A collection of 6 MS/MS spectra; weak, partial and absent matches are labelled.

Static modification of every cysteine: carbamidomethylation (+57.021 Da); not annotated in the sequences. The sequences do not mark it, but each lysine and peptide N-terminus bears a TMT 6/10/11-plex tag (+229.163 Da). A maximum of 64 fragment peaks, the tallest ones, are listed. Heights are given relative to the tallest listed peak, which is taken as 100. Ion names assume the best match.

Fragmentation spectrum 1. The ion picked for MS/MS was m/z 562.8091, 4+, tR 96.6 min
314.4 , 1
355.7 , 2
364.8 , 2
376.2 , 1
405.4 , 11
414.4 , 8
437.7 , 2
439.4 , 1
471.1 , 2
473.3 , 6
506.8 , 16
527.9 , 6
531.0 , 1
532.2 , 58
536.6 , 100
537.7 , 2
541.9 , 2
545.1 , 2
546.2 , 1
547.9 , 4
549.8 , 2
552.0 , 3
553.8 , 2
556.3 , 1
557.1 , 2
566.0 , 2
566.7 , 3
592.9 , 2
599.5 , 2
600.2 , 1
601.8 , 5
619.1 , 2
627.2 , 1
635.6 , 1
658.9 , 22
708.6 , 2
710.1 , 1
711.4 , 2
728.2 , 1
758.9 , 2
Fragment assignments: none
Peptide call: unidentified

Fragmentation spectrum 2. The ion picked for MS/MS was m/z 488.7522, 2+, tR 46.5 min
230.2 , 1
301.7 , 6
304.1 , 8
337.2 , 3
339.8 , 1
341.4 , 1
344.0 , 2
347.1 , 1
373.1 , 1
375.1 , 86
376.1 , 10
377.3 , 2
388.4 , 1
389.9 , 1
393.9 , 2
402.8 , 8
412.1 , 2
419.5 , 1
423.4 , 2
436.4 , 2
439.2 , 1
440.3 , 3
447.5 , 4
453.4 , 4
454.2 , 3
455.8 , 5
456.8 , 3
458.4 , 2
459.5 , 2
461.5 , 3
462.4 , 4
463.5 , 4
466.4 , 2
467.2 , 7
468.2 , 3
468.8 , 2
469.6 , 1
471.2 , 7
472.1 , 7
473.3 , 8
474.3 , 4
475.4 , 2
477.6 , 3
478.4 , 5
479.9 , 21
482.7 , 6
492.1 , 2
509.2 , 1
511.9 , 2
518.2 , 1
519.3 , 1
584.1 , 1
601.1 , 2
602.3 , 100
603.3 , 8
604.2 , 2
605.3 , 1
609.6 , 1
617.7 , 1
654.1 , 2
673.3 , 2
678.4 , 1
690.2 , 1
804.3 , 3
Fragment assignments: none
Peptide call: unidentified

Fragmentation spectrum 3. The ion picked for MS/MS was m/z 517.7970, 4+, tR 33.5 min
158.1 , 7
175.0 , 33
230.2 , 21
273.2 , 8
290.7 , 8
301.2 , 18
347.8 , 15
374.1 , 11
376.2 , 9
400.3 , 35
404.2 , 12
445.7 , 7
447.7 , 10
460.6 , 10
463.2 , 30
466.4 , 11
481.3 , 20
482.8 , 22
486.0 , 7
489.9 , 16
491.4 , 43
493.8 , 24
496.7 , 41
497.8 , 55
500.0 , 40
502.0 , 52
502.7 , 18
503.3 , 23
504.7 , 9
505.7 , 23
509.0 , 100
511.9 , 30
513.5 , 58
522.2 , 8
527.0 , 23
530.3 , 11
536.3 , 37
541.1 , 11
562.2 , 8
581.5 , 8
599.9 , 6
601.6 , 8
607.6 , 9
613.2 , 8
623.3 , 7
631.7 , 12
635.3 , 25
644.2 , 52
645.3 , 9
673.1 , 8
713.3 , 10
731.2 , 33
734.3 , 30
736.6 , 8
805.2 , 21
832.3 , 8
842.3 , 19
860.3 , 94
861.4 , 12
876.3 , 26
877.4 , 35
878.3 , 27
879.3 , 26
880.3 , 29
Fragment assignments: none
Peptide call: unknown

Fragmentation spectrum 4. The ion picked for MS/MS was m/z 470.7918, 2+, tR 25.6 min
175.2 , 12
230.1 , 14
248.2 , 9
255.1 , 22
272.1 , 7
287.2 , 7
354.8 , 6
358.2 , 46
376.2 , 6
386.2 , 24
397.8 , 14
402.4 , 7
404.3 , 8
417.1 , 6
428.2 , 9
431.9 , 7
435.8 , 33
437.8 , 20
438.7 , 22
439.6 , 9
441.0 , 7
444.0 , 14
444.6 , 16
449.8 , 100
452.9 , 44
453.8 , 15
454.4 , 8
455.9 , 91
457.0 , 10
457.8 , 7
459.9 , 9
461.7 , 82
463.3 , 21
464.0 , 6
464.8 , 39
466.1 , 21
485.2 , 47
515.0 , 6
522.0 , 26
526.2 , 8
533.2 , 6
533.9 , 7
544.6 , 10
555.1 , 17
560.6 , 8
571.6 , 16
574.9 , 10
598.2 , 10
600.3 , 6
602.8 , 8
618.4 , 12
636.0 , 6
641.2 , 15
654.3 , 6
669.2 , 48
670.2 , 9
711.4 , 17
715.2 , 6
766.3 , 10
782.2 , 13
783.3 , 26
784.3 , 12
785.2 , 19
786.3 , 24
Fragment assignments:
175.2  y1 +R
272.1  y2 +P
455.9  y4 +PS
555.1  y5 +V
654.3  y6 +V
287.2  b1 +G
386.2  b2 +V
485.2  b3 +V
669.2  b5 +PS
766.3  b6 +P
358.2  a2
461.7  precursor-H2O^2+
457.0  y4 isotope
670.2  b5 isotope
Peptide call: GVVPSPR
Posterior probability: 0.55
Also possible: anything else (prob. 0.45)

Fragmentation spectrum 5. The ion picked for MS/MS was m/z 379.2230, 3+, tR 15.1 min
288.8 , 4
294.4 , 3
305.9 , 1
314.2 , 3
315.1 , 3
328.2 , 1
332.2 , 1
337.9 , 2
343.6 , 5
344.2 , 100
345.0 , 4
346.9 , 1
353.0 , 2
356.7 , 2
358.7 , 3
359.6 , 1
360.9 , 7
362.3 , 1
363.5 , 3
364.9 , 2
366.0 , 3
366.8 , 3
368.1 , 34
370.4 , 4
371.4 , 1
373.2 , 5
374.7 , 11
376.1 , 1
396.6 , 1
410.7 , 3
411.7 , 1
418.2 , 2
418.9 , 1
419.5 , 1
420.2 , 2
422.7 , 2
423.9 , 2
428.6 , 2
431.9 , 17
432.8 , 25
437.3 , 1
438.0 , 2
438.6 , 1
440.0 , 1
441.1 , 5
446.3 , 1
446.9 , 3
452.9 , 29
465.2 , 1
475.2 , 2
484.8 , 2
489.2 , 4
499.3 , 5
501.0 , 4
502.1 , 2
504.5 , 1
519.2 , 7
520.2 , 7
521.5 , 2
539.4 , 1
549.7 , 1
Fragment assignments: none
Peptide call: no peptide assigned

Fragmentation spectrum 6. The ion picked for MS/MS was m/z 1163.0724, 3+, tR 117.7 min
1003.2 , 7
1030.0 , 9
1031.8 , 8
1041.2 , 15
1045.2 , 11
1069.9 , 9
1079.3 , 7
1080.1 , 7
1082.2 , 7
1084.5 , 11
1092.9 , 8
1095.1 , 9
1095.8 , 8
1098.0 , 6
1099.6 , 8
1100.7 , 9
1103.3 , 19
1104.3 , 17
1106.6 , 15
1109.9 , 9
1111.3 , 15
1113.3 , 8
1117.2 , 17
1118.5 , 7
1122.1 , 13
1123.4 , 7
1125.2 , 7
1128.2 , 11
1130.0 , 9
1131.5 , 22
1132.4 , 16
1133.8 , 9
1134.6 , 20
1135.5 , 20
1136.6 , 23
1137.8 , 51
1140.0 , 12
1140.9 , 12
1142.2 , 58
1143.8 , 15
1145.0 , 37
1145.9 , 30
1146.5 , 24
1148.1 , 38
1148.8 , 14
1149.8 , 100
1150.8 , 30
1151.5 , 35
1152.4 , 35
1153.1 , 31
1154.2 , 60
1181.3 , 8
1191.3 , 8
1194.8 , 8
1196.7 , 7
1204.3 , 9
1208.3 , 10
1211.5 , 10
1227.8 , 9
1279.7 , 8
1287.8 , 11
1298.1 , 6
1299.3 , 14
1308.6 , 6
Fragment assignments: none
Peptide call: unidentified

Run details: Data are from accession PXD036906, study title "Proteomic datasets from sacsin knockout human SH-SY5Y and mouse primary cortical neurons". The origin of the sample is Mus musculus. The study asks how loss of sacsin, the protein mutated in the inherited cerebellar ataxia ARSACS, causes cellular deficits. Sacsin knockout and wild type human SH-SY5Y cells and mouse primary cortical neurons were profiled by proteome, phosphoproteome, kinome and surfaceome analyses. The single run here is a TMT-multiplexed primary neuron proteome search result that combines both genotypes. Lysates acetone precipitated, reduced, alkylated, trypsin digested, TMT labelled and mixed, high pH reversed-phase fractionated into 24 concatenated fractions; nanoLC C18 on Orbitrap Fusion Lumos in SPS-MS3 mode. The proteins underwent trypsin digestion. Ion dissociation was performed by CID. The fragment scans are low resolution (about ±0.5 m/z).